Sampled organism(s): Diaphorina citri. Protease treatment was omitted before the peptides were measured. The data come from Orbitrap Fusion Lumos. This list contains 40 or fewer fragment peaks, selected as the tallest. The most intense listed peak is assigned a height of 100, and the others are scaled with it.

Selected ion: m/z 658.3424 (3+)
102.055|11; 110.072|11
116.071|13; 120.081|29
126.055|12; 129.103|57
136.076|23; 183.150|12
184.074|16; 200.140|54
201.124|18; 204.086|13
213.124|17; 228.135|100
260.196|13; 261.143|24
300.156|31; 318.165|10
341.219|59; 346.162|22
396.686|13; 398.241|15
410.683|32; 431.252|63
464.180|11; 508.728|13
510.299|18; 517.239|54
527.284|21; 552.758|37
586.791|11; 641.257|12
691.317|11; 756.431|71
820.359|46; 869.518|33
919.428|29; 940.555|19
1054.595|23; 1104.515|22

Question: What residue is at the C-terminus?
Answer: Lysine, i.e. K.

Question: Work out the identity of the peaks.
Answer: 260.196: y2 +LK; 756.431: y6; 869.518: y7 +L; 940.555: y8 +A; 1054.595: y9 +N; 691.317: b6; 346.162: b6^2+; 820.359: b7 +E; 410.683: b7^2+; 919.428: b8 +V; 517.239: b9^2+ +N; 1104.515: b10 +A; 552.758: b10^2+; 129.103: y1-18; 508.728: b9-17^2+; 183.150: a2; 200.140: int. LN-28; 228.135: int. LN; 398.241: int. VNAL; 102.055: immonium E; 110.072: immonium H; 120.081: immonium F; 136.076: immonium Y

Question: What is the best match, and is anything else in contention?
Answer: PLNHNDEVNALVFSYLK
Confidence in the match: 0.99
Other contenders: n/a

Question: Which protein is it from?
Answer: Nucleolar protein dao-5-like (LOC103509548, A0A3Q0ITQ1), residues 265 to 281.

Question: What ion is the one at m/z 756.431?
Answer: m/z 756.431 is due to y6, that is, the last 6 residues (VFSYLK), charge 1+.